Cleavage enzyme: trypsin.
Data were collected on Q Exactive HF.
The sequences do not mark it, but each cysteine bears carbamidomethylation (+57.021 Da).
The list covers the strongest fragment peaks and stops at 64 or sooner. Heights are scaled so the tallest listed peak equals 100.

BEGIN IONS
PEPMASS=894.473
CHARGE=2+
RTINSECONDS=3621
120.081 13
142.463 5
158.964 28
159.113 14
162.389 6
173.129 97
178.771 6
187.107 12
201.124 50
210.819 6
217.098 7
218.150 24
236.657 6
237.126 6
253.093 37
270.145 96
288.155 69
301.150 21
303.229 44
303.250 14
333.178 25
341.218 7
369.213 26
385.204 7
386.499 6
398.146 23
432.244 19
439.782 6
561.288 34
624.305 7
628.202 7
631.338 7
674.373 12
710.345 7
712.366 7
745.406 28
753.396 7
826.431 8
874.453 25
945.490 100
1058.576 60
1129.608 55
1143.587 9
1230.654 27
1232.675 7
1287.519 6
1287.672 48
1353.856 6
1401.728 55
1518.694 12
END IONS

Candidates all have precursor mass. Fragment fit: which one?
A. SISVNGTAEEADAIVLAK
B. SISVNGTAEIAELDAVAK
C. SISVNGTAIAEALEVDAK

Option: C; peptide: SISVNGTAIAEALEVDAK.

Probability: 99%
Fragment matches: int SV-CO (159.11), a2 (173.13), int SV (187.11), b2 (201.12), y2 (218.15), b3-H2O (270.15), b3 (288.16), int SVN (301.15), y3 (333.18), b4-H2O (369.21), y4 (432.24), y5 (561.29), y6 (674.37), b8-H2O (712.37), y7 (745.41), b9-NH3 (826.43), y8 (874.45), y9 (945.49), y10 (1058.58), y11 (1129.61), y12 (1230.65), y13 (1287.67), y14 (1401.73)